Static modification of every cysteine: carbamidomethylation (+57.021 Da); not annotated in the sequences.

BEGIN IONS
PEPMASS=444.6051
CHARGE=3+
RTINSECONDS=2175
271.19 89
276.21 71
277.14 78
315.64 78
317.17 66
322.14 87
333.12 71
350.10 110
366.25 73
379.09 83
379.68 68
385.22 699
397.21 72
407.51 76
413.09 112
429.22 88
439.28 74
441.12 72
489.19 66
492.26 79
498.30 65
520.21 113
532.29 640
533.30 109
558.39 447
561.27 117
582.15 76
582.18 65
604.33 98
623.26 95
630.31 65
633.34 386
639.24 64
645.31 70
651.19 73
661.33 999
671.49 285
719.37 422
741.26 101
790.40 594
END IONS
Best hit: RLDFELGIIKK, high, 90%
Formula: C62H106N16O16; Monoisotopic mass: 1330.7973 Da; Precursor mass error: -2.8 ppm; Explained intensity: 50%; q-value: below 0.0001; Protein: DNA polymerase III subunit alpha (dnaE1, B8GWS6); Organism: Caulobacter vibrioides; Measured neutral mass: 1330.793 Da; Residues whose order the peaks leave open: R1-D3, G7-K11
Fragment annotation:
m/z 661.33: b5
m/z 385.22: b3
m/z 532.29: b4
m/z 558.39: y5
m/z 633.34: a5
m/z 671.49: y6
m/z 271.19: y5-NH3++

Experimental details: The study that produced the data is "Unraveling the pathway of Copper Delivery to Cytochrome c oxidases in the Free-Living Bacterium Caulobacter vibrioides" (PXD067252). Sample organism: Caulobacter vibrioides NA1000. The sample: strain: NA1000; material: whole cells. Protease used: trypsin. For these measurements the instrument was timsTOF Pro.